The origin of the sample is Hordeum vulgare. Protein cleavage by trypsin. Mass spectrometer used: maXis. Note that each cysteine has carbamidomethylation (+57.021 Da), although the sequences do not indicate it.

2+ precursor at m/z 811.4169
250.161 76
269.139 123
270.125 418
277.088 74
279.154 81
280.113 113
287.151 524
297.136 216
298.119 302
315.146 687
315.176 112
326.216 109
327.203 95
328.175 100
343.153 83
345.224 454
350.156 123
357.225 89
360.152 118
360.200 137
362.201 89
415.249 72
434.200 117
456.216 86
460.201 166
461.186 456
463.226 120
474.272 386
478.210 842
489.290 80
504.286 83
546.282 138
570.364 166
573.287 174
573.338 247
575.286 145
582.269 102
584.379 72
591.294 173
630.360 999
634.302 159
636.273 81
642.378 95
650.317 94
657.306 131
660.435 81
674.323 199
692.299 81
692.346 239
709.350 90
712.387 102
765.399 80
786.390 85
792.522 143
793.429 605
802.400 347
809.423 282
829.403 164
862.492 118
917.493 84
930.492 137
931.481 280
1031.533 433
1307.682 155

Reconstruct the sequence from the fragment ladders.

Neutral mass 1620.819 Da (precursor m/z 811.4169, 2+).

y series | from C-terminus | start H2O + H+ (19.018):
y 345.224: +326.206 = an open gap
y 474.272: +129.048 = E
y 573.338: +99.066 = V
y 630.360: +57.022 = G
y 793.429: +163.069 = Y
y 930.492: +137.063 = H
y 1031.533: +101.041 = T
y 1307.682: +276.149 = a gap that may be L/I + Y (this step gives no order)
The gap from the last y ion to the whole peptide (MH+) is 314.14, which corresponds to a gap that may be Q + W (this step gives no order)

b series read N-terminus first; origin at a proton (1.007):
b2 315.146: +314.139 = a gap that may be Q + W (this step gives no order)
b3 478.210: +163.064 = Y
b4 591.294: +113.084 = L/I
b5 692.346: +101.052 = T
b6 829.403: +137.057 = H

Result: (314.139 Da)YLTHYGVE(326.206 Da), incomplete where a mass is shown. Any L could be I.

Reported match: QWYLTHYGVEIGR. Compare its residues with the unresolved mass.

Gap 314.139 -> QW (314.138)
Gap 326.206 -> IGR (326.207)
Total: 1620.805 Da calculated, 1620.819 Da from the precursor.

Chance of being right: 0.99
Fragment ions:
345.224  y(3)
474.272  y(4)
573.338  y(5)
630.360  y(6)
793.429  y(7)
930.492  y(8)
1031.533  y(9)
1307.682  y(11)
315.146  b(2)
478.210  b(3)
591.294  b(4)
692.346  b(5)
829.403  b(6)
297.136  b(2)-18
298.119  b(2)-17
460.201  b(3)-18
461.186  b(3)-17
573.287  b(4)-18
287.151  a(2)